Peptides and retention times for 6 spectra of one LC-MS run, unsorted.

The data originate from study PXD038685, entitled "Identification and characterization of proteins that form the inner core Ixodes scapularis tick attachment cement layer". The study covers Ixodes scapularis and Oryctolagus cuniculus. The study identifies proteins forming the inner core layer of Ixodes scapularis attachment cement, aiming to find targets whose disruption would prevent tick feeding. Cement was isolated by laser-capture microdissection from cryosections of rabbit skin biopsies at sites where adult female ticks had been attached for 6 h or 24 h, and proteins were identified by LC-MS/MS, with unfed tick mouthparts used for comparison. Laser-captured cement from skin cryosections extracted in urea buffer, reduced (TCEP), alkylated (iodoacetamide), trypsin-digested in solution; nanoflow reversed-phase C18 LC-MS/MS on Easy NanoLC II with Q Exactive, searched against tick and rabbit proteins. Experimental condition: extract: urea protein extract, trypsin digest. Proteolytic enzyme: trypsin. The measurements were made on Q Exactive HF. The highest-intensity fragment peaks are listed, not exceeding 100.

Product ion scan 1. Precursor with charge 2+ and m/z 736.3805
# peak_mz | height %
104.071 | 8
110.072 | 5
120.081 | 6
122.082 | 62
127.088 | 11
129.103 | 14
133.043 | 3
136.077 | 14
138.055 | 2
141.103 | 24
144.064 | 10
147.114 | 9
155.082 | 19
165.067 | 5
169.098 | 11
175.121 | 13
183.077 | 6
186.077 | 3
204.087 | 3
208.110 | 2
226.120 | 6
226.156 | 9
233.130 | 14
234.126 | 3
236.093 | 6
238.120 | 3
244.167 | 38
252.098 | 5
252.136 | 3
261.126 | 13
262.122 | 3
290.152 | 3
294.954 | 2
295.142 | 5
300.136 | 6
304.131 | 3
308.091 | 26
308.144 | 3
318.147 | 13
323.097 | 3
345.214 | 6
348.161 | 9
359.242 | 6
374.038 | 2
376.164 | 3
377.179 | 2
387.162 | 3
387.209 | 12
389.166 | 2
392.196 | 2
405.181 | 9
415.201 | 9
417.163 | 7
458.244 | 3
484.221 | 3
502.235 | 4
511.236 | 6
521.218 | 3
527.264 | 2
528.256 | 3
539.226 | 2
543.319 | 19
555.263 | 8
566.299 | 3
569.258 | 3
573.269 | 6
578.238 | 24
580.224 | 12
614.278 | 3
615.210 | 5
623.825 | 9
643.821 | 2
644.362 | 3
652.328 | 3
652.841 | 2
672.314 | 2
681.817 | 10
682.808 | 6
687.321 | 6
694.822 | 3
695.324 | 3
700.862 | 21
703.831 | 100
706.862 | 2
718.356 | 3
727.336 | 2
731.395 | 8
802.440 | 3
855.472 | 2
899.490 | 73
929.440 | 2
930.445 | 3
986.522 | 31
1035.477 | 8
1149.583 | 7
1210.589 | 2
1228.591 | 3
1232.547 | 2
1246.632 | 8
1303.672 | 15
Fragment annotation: 147.114 y1, 244.167 y2, 345.214 y3, 543.319 y5, 644.362 y6, 731.395 y7, 802.440 y8, 899.490 y9, 986.522 y10, 1149.583 y11, 1246.632 y12, 623.825 y12++, 1303.672 y13, 652.328 y13++, 700.862 y14++, 169.098 b2, 226.120 b3, 573.269 b6, 929.440 b10, 1228.591 b13, 129.103 y1-H2O, 226.156 y2-H2O, 566.299 y11-H2O++, 643.821 y13-NH3++, 208.110 b3-H2O, 555.263 b6-H2O, 1210.589 b13-H2O, 141.103 a2, 252.136 int(PGP), 318.147 int(GPY), 405.181 int(GPYS), 415.201 int(PGPY), 502.235 int(PGPYS), 136.077 Y immonium, 930.445 b10 isotope
Top candidate: APGPYSPASTPTTPK
Confidence: firm, 99%
RT: 51.7 min

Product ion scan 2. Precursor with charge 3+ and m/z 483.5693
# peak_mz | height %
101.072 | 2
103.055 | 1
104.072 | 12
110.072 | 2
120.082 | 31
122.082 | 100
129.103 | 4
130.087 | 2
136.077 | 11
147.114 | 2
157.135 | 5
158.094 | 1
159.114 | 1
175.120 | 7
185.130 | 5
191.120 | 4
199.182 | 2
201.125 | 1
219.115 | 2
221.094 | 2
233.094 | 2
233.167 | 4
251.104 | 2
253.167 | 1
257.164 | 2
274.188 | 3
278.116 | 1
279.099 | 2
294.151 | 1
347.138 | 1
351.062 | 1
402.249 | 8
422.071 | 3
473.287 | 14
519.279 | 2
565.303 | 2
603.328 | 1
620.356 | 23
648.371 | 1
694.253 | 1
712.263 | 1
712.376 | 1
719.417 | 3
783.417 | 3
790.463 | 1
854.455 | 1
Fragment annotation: 175.120 y1, 274.188 y2, 402.249 y3, 473.287 y4, 620.356 y5, 279.099 b2, 158.094 y1-NH3, 257.164 y2-NH3, 603.328 y5-NH3, 712.263 b7-H2O, 251.104 a2, 278.116 int(YGG), 101.072 Q immonium, 120.082 F immonium, 136.077 Y immonium
Top candidate: YDYGGSSVFAQVR
Confidence: firm, 99%
RT: 79.7 min

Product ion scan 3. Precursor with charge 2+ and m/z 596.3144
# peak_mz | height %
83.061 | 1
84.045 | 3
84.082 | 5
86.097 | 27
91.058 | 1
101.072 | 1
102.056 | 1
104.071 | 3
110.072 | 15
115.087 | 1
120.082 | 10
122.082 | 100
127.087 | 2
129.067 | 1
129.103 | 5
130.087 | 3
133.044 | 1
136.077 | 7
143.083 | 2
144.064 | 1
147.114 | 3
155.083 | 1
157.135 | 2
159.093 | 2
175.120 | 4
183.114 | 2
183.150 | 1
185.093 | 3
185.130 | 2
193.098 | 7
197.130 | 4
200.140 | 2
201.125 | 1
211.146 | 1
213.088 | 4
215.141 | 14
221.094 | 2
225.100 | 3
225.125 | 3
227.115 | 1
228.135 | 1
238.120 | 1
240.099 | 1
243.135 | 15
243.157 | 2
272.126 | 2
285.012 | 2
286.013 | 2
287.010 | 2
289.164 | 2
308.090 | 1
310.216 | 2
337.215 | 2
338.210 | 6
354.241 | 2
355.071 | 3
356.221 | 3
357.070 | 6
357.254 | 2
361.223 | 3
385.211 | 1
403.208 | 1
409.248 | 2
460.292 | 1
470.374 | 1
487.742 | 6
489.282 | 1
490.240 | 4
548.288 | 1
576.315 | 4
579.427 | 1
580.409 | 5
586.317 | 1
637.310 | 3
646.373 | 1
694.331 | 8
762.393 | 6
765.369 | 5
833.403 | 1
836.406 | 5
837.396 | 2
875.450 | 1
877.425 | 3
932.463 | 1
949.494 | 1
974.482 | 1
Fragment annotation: 175.120 y1, 289.164 y2, 403.208 y3, 490.240 y4, 637.310 y5, 694.331 y6, 765.369 y7, 836.406 y8, 949.494 y9, 243.135 b2, 356.221 b3, 932.463 y9-NH3, 225.125 b2-H2O, 338.210 b3-H2O, 409.248 b4-H2O, 102.056 a1, 215.141 a2, 84.045 E-H2O immonium, 86.097 L/I immonium, 120.082 F immonium
Top candidate: ELIAAGFSNNR
Confidence: firm, 99%
RT: 71.7 min

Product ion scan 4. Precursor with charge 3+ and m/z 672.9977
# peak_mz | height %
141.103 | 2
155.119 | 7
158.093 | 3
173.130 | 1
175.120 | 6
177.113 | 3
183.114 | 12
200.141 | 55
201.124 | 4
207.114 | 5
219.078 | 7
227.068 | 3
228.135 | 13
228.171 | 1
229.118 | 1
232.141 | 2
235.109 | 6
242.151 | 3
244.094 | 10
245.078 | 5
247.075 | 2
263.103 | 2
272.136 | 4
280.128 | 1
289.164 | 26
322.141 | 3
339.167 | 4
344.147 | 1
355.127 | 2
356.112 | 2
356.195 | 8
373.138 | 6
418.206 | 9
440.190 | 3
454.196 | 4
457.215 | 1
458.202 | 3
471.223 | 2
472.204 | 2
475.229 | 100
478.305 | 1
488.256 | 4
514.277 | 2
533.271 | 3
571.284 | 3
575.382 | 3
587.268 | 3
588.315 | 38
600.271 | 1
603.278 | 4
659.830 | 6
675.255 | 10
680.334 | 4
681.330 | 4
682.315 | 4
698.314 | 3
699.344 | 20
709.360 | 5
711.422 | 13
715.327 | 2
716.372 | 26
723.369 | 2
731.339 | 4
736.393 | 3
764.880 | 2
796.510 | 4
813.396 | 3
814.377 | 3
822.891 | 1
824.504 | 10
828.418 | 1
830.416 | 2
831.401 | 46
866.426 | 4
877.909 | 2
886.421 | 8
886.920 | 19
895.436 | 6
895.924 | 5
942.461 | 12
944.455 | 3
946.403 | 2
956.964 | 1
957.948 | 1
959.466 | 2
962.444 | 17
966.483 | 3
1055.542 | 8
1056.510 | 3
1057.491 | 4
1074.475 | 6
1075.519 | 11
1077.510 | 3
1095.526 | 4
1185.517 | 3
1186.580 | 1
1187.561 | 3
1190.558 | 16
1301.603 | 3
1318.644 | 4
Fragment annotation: 175.120 y1, 232.141 y2, 289.164 y3, 418.206 y4, 475.229 y5, 588.315 y6, 716.372 y7, 831.401 y8, 962.444 y9, 1075.519 y10, 1190.558 y11, 1318.644 y12, 659.830 y12++, 709.360 y13++, 895.436 y16++, 228.135 b2, 356.195 b3, 471.223 b4, 600.271 b5, 699.344 b6, 942.461 b8, 1055.542 b9, 1186.580 b10, 1301.603 b11, 715.327 b12++, 158.093 y1-NH3, 272.136 y3-NH3, 457.215 y5-H2O, 458.202 y5-NH3, 571.284 y6-NH3, 813.396 y8-H2O, 814.377 y8-NH3, 587.268 y11-NH3++, 764.880 y14-H2O++, 822.891 y15-NH3++, 886.421 y16-H2O++, 886.920 y16-NH3++, 339.167 b3-NH3, 454.196 b4-NH3, 681.330 b6-H2O, 682.315 b6-NH3, 200.141 a2, 201.124 int(EV-CO), 227.068 int(DE-H2O), 228.171 int(VK), 229.118 int(EV), 242.151 int(LQ), 244.094 int(QD), 245.078 int(DE), 247.075 int(MD), 344.147 int(DEV), 355.127 int(QDE-H2O), 373.138 int(QDE), 472.204 int(QDEV), 488.256 int(KDLM)
Top candidate: NLQDEVKDLMDQLGEGGR
Confidence: firm, 99%
RT: 117.1 min

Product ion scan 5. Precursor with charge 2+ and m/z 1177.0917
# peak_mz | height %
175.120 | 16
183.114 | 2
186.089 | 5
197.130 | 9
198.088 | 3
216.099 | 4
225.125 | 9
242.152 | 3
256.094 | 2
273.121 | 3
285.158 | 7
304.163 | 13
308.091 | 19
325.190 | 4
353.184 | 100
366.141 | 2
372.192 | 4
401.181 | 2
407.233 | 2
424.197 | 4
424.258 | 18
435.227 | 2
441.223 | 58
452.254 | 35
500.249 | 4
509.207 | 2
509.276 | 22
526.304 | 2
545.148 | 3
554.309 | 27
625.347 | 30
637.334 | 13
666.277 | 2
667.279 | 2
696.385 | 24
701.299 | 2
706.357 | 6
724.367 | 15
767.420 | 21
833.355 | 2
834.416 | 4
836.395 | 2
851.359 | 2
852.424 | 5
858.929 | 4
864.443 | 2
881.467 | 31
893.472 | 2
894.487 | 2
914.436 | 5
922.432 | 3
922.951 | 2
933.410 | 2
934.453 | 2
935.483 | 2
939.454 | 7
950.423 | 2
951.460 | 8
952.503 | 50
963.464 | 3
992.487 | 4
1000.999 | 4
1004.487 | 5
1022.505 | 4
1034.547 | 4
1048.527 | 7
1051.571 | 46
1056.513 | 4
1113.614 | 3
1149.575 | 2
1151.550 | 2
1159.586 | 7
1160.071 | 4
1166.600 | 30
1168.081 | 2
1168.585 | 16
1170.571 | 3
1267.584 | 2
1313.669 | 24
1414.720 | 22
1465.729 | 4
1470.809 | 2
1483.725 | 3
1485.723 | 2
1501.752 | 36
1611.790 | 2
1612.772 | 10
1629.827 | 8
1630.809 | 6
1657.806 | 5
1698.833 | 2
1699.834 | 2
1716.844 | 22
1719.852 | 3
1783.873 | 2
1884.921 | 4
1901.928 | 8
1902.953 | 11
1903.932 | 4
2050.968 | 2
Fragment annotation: 175.120 y1, 304.163 y2, 441.223 y3, 554.309 y4, 625.347 y5, 696.385 y6, 767.420 y7, 881.467 y8, 952.503 y9, 1051.571 y10, 1166.600 y11, 1313.669 y12, 1414.720 y13, 1501.752 y14, 1716.844 y16, 858.929 y16++, 922.951 y17++, 1901.928 y18, 951.460 y18++, 1000.999 y19++, 225.125 b2, 353.184 b3, 452.254 b4, 509.276 b5, 637.334 b6, 724.367 b7, 852.424 b8, 939.454 b9, 1657.806 b16, 424.197 y3-NH3, 864.443 y8-NH3, 935.483 y9-NH3, 1034.547 y10-NH3, 1149.575 y11-NH3, 1611.790 y15-H2O, 1612.772 y15-NH3, 1698.833 y16-H2O, 914.436 y17-NH3++, 992.487 y19-NH3++, 1056.513 y20-NH3++, 435.227 b4-NH3, 706.357 b7-H2O, 834.416 b8-H2O, 922.432 b9-NH3, 1022.505 b10-H2O, 197.130 a2, 325.190 a3, 424.258 a4, 1168.081 p-H2O++, 1168.585 p-NH3++, 186.089 int(GQ), 198.088 int(QS-H2O), 216.099 int(QS), 242.152 int(LQ), 273.121 int(GQS), 285.158 int(QVG), 372.192 int(VGQS), 401.181 int(GQSQ), 1699.834 y16-H2O isotope
Top candidate: (pyro)-QLQVGQSQSTFDVANAAAIHER
Confidence: firm, 99%
RT: 84.0 min

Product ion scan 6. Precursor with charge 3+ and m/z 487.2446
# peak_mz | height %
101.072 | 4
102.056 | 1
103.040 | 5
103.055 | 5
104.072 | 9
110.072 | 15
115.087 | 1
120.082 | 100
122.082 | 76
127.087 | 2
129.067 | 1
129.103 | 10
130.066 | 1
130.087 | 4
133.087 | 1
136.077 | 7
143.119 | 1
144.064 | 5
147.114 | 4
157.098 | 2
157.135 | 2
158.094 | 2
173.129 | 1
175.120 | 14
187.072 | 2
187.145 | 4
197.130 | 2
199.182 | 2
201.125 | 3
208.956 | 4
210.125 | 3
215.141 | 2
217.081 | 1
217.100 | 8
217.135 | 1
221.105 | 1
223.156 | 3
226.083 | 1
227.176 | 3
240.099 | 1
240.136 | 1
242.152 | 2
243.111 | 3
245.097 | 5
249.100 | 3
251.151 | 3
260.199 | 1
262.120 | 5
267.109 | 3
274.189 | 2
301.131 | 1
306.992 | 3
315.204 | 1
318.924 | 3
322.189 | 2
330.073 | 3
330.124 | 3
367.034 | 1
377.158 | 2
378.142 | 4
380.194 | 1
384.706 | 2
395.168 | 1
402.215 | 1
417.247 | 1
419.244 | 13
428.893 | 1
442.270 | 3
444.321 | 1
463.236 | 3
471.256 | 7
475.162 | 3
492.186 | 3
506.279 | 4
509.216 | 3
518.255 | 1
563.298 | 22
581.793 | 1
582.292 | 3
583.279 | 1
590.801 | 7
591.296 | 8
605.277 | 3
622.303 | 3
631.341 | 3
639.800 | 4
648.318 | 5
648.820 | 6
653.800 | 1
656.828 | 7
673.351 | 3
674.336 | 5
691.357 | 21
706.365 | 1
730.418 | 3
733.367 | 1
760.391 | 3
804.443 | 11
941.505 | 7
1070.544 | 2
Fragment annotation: 175.120 y1, 322.189 y2, 419.244 y3, 210.125 y3++, 506.279 y4, 563.298 y5, 691.357 y6, 804.443 y7, 941.505 y8, 471.256 y8++, 1070.544 y9, 656.828 y11++, 262.120 b2, 158.094 y1-NH3, 402.215 y3-NH3, 673.351 y6-H2O, 674.336 y6-NH3, 590.801 y10-H2O++, 591.296 y10-NH3++, 648.318 y11-NH3++, 245.097 b2-NH3, 223.156 int(HI-CO), 242.152 int(IQ), 243.111 int(NQ), 249.100 int(EH-H2O), 251.151 int(HI), 267.109 int(EH), 377.158 int(QEH-H2O), 380.194 int(EHI), 395.168 int(QEH), 509.216 int(NQEH), 101.072 Q immonium, 102.056 E immonium, 110.072 H immonium, 120.082 F immonium, 648.820 y11-NH3++ isotope
Top candidate: FNQEHIQGSPFR
Confidence: firm, 99%
RT: 63.2 min